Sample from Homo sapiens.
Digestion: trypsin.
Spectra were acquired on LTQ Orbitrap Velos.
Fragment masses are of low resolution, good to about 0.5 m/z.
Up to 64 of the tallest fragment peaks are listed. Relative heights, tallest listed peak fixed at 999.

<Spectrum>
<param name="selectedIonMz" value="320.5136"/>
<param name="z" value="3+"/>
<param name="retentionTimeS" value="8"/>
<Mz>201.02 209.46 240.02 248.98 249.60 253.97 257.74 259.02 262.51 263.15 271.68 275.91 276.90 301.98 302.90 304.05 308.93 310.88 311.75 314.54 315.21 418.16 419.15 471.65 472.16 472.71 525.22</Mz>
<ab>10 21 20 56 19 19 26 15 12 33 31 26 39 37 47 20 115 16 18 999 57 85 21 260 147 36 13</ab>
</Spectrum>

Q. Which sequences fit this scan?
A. QKVSVNER [0.95]

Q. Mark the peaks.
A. 271.68 (b(5)++) | 302.90 (y(5)++) | 314.54 (prec-H2O+++) | 418.16 (y(3)) | 419.15 (y(3) iso1)

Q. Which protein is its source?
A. Haptoglobin (HP, P00738), residues 254 to 261.

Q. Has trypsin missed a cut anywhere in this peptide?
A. 1 found, after K2.